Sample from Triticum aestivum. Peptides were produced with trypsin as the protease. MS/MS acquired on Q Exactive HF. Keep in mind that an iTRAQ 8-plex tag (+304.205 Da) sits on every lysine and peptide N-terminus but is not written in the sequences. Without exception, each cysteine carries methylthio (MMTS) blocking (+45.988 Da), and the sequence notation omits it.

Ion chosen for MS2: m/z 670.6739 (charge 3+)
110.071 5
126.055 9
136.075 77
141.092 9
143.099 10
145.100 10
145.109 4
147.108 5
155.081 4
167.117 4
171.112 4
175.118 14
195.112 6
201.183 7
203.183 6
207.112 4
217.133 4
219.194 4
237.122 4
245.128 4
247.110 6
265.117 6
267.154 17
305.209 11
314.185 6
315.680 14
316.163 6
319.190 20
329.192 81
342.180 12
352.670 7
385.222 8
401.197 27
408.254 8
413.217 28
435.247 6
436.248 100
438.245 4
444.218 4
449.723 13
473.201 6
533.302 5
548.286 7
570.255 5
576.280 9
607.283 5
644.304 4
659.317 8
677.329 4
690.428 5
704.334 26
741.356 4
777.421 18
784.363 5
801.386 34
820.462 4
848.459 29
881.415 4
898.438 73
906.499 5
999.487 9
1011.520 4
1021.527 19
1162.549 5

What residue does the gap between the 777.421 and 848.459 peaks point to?
Measured gap 71.038 versus residue mass 71.037: a match to alanine (A).

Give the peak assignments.
y_1 +R (175.118) | y_3 +GP (329.192) | y_4 +D (444.218) | y_5 +Y (607.283) | y_6 +P (704.334) | y_6++ (352.670) | y_7 +P (801.386) | y_7++ (401.197) | y_8 +P (898.438) | y_8++ (449.723) | y_9 +T (999.487) | y_10 +Y (1162.549) | b_1 +M (436.248) | b_2 +P (533.302) | b_4 +PF (777.421) | b_5 +A (848.459) | b_6 +Y (1011.520) | y_7-NH3 (784.363) | y_8-NH3 (881.415) | a_1 (408.254) | a_5 (820.462) | internal GP (155.081) | internal PP-CO (167.117) | internal PP (195.112) | internal PF-CO (217.133) | internal YT-CO (237.122) | internal PF (245.128) | internal YT (265.117) | internal PFA (316.163) | internal PPF (342.180) | internal PPFA (413.217) | internal PPYD (473.201) | internal PPPYD (570.255) | internal PPFAY (576.280) | internal PPFAYT (677.329) | immonium Y (136.075) | tag ion (305.209)

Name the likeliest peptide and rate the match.
MPPFAYTPPPYDGPR
Probability: 99%

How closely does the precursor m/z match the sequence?
The mass error is -1.2 ppm, as the calculated m/z is 670.6747.

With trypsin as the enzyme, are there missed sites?
No missed sites.

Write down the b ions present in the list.
b1, b2, b4, b5 and b6.

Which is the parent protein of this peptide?
alanine--glyoxylate transaminase (CFC21_007820, A0A9R1IRS8), residues 42 to 56; the same sequence is also encoded elsewhere (other genes: 2).